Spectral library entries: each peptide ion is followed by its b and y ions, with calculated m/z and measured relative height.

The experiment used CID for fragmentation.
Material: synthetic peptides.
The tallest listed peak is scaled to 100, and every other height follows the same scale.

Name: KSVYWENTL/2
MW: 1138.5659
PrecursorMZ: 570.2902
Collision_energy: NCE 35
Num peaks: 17
216.13 4 b2
233.15 10 y2
315.20 10 b3
347.19 7 y3
397.20 1 b6^2+
454.22 2 b7^2+
476.24 23 y4
478.27 34 b4
504.74 100 b8^2+
662.31 26 y5
664.35 51 b5
793.39 23 b6
825.38 15 y6
907.43 22 b7
924.45 2 y7
1008.48 45 b8
1011.48 1 y8

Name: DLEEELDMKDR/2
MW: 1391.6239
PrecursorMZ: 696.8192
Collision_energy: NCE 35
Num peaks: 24
229.12 12 b2
290.15 12 y2
332.66 1 y5^2+
358.16 14 b3
389.20 3 y6^2+
418.24 17 y3
453.72 7 y7^2+
487.20 16 b4
518.24 28 y8^2+
549.28 90 y4
552.25 1 b9^2+
582.76 72 y9^2+
616.25 24 b5
639.31 100 y10^2+
664.31 76 y5
729.33 15 b6
777.39 72 y6
844.36 24 b7
906.43 71 y7
975.40 5 b8
1035.48 62 y8
1103.49 3 b9
1164.52 26 y9
1218.52 32 b10

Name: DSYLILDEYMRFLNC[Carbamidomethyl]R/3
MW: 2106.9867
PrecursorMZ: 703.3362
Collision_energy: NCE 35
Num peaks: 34
203.07 1 b2
225.10 1 y3^2+
281.64 1 y4^2+
335.15 1 y2
355.18 1 y5^2+
366.13 8 b3
433.23 6 y6^2+
449.19 12 y3
479.21 14 b4
498.75 5 y7^2+
562.28 5 y4
580.28 9 y8^2+
592.30 19 b5
644.80 14 y9^2+
709.35 5 y5
758.86 100 y11^2+
773.87 7 b12^2+
815.40 82 y12^2+
820.41 2 b7
830.41 9 b13^2+
865.45 1 y6
871.94 54 y13^2+
887.43 2 b14^2+
949.45 1 b8
953.47 21 y14^2+
996.49 1 y7
996.99 1 y15^2+
1112.51 1 b9
1159.55 1 y8
1243.56 1 b10
1288.59 1 y9
1399.66 1 b11
1403.62 1 y10
1546.72 1 b12

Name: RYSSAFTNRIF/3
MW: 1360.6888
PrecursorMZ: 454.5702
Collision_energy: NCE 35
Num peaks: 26
166.09 39 y1
204.11 1 b3^2+
218.14 1 y3^2+
275.16 2 y4^2+
279.17 3 y2
283.14 2 b5^2+
320.17 1 b2
325.68 13 y5^2+
356.67 15 b6^2+
407.20 16 b7^2+
407.20 16 b3
435.27 8 y3
464.22 6 b8^2+
478.25 1 y8^2+
494.24 6 b4
521.77 2 y9^2+
542.27 14 b9^2+
549.31 16 y4
565.27 31 b5
598.81 100 b10^2+
603.30 1 y10^2+
650.36 17 y5
712.34 9 b6
797.43 2 y6
813.39 1 b7
868.47 1 y7

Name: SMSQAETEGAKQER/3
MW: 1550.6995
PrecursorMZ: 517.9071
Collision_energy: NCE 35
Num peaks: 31
152.58 1 y2^2+
175.12 1 y1
219.08 43 b2
280.66 1 y4^2+
304.16 1 y2
306.11 7 b3
316.18 1 y5^2+
344.69 9 y6^2+
409.21 2 y7^2+
432.22 3 y3
434.17 28 b4
459.74 13 y8^2+
505.21 5 b5
524.26 13 y9^2+
559.78 100 y10^2+
560.32 100 y4
623.80 28 y11^2+
631.35 1 y5
634.25 1 b6
688.37 1 y6
689.30 2 b13^2+
732.84 5 y13^2+
735.30 1 b7
817.42 1 y7
864.34 1 b8
918.46 1 y8
921.36 1 b9
992.40 1 b10
1047.51 1 y9
1118.54 1 y10
1246.60 1 y11

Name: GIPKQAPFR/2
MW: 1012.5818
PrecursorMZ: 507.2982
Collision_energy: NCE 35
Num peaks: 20
171.11 1 b2
175.12 1 y1
268.17 1 b3
298.18 1 b6^2+
309.67 1 y5^2+
322.19 1 y2
373.72 1 y6^2+
396.26 1 b4
419.24 2 y3
420.24 1 b8^2+
422.25 100 y7^2+
478.79 1 y8^2+
490.28 4 y4
524.32 1 b5
595.36 1 b6
618.34 9 y5
692.41 1 b7
746.43 1 y6
839.48 1 b8
843.48 6 y7

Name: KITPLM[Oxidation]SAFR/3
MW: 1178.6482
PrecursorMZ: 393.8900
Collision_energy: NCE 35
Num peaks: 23
172.12 1 b3^2+
175.12 4 y1
197.12 8 y3^2+
220.65 1 b4^2+
240.63 3 y4^2+
242.19 5 b2
277.19 11 b5^2+
314.15 34 y5^2+
322.19 20 y2
343.23 25 b3
350.71 100 b6^2+
370.69 1 y6^2+
419.22 41 y7^2+
429.74 4 b8^2+
440.29 16 b4
469.74 5 y8^2+
480.26 61 y4
503.28 2 b9^2+
526.28 5 y9^2+
553.37 31 b5
627.29 16 y5
700.41 3 b6
787.44 1 b7

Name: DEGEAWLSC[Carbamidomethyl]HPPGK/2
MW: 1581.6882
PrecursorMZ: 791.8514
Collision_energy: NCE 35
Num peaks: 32
245.08 3 b2
301.19 11 y3
302.10 5 b3
398.24 84 y4
431.14 7 b4
448.23 2 y8^2+
502.18 8 b5
535.30 11 y5
541.27 8 y9^2+
576.78 18 y10^2+
593.24 1 b10^2+
641.31 5 y11^2+
641.76 5 b11^2+
669.82 55 y12^2+
688.26 16 b6
690.29 2 b12^2+
695.33 17 y6
718.80 2 b13^2+
734.34 52 y13^2+
782.36 100 y7
801.34 8 b7
888.37 5 b8
895.45 67 y8
1048.40 6 b9
1081.52 50 y9
1152.56 28 y10
1185.46 89 b10
1281.60 1 y11
1282.52 8 b11
1338.63 4 y12
1379.57 2 b12
1436.59 3 b13

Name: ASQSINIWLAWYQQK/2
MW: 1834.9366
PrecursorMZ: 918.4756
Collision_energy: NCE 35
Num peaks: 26
275.17 2 y2
287.14 1 b3
374.17 1 b4
403.23 12 y3
487.25 6 b5
566.29 67 y4
601.29 6 b6
618.33 1 y9^2+
675.35 1 y10^2+
714.38 28 b7
752.37 95 y5
823.41 76 y6
839.44 10 y13^2+
900.46 28 b8
936.49 40 y7
1013.54 29 b9
1084.58 35 b10
1122.57 100 y8
1235.66 20 y9
1270.66 27 b11
1349.70 53 y10
1433.72 12 b12
1462.78 4 y11
1549.82 7 y12
1561.78 10 b13
1689.84 7 b14